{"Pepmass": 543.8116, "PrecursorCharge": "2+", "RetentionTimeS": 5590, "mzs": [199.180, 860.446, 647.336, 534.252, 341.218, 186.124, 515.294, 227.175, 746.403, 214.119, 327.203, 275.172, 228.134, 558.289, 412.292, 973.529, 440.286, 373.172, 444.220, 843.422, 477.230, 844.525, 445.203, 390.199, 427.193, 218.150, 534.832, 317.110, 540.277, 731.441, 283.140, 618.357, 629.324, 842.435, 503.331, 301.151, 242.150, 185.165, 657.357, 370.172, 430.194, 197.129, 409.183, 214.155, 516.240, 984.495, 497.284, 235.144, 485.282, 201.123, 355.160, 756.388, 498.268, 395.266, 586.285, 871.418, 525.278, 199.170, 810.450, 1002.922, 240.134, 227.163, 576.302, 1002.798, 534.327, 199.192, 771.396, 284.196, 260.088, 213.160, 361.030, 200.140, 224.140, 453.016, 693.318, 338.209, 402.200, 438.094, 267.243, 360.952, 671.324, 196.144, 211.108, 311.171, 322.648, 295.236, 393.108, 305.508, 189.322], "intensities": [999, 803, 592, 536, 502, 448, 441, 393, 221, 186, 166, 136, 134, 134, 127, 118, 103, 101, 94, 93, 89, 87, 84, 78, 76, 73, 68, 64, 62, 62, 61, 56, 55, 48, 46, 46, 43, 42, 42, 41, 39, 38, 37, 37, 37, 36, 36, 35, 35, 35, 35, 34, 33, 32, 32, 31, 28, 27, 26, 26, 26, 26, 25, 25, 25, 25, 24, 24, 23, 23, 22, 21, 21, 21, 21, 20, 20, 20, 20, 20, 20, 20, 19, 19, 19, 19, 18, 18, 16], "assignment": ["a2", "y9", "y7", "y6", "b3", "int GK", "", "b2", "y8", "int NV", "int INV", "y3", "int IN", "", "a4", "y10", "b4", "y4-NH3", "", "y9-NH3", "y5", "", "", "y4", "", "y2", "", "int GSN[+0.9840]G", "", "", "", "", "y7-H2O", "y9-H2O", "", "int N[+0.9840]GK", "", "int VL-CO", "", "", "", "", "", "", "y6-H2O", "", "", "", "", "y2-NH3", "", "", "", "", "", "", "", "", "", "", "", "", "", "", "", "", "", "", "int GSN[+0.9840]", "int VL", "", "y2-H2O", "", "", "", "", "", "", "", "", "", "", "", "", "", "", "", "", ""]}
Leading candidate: IINVLGSN[+0.9840]GKA
P(correct): 99%
PTMs: deamidation on N8; Elemental formula: C47H83N13O16; Calculated monoisotopic mass: 1085.6081 Da; Mass error: +0.5 ppm; Bonds covered: 9 of 10; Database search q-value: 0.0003; Protein match: fructose-bisphosphate aldolase (fbaA, Q8KDJ7); Position in protein: 313-323; Protein's organism: Chlorobaculum tepidum; Residues the ladder does not order: K10-A11

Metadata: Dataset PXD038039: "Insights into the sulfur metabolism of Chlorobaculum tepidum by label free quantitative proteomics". Sample species: Chlorobaculum tepidum TLS. The enzyme used for digestion was trypsin. The peptide ions were fragmented by HCD.